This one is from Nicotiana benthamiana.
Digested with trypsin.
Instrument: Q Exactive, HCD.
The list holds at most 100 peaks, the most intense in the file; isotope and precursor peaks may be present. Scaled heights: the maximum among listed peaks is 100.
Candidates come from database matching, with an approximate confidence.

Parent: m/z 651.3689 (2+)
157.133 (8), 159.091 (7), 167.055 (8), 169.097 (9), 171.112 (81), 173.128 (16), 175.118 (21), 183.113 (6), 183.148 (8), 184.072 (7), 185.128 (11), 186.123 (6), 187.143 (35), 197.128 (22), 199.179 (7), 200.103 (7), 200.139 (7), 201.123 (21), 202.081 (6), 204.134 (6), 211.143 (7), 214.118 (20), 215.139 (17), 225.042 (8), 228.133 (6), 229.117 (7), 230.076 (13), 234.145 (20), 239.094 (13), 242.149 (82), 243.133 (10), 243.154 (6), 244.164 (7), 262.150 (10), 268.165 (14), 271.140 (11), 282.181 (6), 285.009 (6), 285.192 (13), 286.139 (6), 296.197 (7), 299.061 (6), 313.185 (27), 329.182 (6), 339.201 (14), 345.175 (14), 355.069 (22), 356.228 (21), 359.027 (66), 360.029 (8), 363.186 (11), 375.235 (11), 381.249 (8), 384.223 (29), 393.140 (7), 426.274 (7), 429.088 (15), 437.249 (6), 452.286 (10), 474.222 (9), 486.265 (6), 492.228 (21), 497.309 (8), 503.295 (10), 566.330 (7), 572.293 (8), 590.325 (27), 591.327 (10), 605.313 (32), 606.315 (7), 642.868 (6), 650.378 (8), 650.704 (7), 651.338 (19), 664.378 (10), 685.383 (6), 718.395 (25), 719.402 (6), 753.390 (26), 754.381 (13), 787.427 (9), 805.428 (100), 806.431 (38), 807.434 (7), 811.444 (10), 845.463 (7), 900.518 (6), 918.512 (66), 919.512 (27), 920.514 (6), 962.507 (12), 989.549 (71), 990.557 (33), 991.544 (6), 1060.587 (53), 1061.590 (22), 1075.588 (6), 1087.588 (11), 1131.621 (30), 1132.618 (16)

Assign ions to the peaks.
y2	234.145
y3	363.186
y4	492.228
y5	605.313
y6	718.395
y7	805.428
y8	918.512
y9	989.549
y10	1060.587
y11	1131.621
b2	171.112
b3	242.149
b4	313.185
b5	384.223
b6	497.309
y3-H2O	345.175
y4-H2O	474.222
b7-H2O	566.330
a4	285.192
a5	356.228
internal-LA-CO	157.133
internal-LS-CO	173.128
internal-LS-H2O	183.113
internal-LA	185.128
internal-LS	201.123
internal-AAA	214.118
internal-LE-CO	215.139
internal-LE	243.133
b3 M+1	243.154
y5 M+1	606.315
y6 M+1	719.402
y7 M+1	806.431
y7 M+2	807.434
y8 M+1	919.512
y8 M+2	920.514
y9 M+1	990.557
y10 M+1	1061.590
y11 M+1	1132.618

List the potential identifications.
GLAAALSLLEESK 0.99

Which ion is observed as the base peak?
m/z 805.428 is due to y7, that is, the last 7 residues (SLLEESK), charge 1+.